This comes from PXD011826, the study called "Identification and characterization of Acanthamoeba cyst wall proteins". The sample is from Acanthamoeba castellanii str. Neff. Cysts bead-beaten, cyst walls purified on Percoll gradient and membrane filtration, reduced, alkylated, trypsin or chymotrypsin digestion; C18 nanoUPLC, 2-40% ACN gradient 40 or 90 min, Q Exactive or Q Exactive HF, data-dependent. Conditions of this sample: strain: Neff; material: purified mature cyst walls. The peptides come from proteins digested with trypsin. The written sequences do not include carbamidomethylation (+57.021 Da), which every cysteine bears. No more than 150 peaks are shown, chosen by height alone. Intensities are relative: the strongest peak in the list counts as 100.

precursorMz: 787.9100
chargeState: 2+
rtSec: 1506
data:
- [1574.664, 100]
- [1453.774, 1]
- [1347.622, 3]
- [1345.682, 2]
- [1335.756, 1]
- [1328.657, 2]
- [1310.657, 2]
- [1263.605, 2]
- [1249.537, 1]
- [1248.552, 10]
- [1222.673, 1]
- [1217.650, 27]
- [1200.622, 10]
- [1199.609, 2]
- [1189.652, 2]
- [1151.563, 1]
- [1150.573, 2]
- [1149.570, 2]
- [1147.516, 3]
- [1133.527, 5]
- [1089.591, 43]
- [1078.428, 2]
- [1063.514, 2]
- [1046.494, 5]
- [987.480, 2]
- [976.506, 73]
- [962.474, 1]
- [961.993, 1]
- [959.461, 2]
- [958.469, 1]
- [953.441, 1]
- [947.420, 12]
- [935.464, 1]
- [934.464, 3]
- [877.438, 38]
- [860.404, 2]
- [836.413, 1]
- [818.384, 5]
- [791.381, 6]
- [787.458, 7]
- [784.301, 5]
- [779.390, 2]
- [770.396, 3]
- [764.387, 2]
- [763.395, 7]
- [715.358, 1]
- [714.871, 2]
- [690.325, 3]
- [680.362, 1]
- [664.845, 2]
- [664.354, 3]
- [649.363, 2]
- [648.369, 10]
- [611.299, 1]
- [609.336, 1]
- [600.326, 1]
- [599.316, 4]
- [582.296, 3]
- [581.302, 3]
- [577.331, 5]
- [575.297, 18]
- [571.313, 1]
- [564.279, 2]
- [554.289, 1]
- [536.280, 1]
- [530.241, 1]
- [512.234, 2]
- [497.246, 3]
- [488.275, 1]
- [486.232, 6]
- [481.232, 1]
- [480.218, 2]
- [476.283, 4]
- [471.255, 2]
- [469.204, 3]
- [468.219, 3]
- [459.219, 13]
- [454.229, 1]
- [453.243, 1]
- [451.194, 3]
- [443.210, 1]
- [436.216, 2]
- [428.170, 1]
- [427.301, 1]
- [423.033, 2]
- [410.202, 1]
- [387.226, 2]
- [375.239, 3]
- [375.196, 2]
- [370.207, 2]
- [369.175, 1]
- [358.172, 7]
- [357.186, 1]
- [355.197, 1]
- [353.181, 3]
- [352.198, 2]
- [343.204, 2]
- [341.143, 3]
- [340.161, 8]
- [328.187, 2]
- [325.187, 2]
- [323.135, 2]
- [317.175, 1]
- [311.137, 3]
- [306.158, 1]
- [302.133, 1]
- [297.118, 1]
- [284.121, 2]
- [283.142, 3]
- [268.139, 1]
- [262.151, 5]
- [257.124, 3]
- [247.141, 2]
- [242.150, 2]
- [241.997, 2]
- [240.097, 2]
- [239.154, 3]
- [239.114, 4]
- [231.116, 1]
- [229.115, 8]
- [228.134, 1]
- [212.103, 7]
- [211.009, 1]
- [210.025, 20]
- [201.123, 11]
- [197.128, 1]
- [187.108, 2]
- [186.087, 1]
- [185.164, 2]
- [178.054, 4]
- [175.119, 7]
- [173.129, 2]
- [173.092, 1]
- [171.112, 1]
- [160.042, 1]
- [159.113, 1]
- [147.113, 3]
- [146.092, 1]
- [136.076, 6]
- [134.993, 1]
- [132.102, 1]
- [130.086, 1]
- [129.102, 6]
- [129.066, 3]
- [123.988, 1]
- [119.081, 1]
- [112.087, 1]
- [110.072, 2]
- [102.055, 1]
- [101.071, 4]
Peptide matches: {"GATQQIVNDATTLSR": "near certain, 99%"}
Chemical formula: C64H111N21O25; Calculated mass: 1573.8060 Da; Bond coverage: 12 of 14; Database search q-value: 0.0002; Taxon: Acanthamoeba castellanii
What each peak is: y1 (175.119); y2 (262.151); y3 (375.239); y4 (476.283); y5 (577.331); y6 (648.369); y7 (763.395); y8 (877.438); y9 (976.506); y10 (1089.591); y11 (1217.650); b2 (129.066); b4 (358.172); b5 (486.232); b6 (599.316); y8-NH3 (860.404); y11-NH3 (1200.622); y12-H2O++ (664.354); y12-NH3++ (664.845); y13-H2O++ (714.871); b3-H2O (212.103); b4-H2O (340.161); b4-NH3 (341.143); b5-H2O (468.219); b5-NH3 (469.204); b6-H2O (581.302); a2 (101.071); p-NH3++ (779.390); int. AT (173.092); int. LS-CO (173.129); int. LS (201.123); int. QI (242.150); int. QQ (257.124); int. QQI (370.207); int. ATTL (387.226); int. TQQI (471.255); imm R-NH3 (112.087)